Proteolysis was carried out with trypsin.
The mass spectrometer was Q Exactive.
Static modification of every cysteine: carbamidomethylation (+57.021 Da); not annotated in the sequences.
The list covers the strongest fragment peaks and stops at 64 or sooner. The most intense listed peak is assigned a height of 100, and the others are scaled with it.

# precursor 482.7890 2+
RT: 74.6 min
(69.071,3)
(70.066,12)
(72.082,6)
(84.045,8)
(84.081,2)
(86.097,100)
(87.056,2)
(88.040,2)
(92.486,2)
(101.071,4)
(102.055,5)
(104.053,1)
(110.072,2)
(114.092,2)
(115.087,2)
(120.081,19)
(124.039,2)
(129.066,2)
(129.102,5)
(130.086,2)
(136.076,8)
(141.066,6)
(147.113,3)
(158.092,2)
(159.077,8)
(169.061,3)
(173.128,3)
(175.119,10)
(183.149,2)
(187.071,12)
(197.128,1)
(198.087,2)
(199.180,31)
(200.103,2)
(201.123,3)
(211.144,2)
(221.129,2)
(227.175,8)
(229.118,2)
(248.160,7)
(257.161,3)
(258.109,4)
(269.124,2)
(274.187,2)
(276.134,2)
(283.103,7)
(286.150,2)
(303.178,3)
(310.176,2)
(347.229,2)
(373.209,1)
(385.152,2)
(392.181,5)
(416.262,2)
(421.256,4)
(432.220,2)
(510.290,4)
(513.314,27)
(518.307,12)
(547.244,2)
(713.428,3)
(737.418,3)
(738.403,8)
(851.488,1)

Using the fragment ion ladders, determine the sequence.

Precursor m/z 482.7890 at 2+ works out to 963.563 Da neutral mass.

y series read C-terminus first; origin at water plus a proton (19.018):
y1 147.113: +128.095 = K
y2 248.160: +101.047 = T
y3 347.229: +99.069 = V
y4 510.290: +163.061 = Y
y6 738.403: +228.113 = possibly D + L/I, or E + V, or M + P
y7 851.488: +113.085 = L/I
The last y ion falls 113.08 short of MH+, which corresponds to L/I

From these steps alone: LL<228.113>YVTK. Mass does not tell L from I, so L stands for either.

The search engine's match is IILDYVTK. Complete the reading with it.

LD accounts for the 228.113 gap (calc. 228.111).
Whole peptide: calculated 963.564 Da, measured 963.563.

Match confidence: firm, 99%
Matched peaks:
immonium V: 72.082
immonium K-17: 84.081
immonium L/I: 86.097
immonium D: 88.040
y1-18: 129.102
y1-17: 130.086
immonium Y: 136.076
y1: 147.113
internal VT-28: 173.128
a2: 199.180
internal VT: 201.123
b2: 227.175
internal LD: 229.118
y2: 248.160
y3: 347.229
internal LDY: 392.181
y4: 510.290
y6: 738.403
y7: 851.488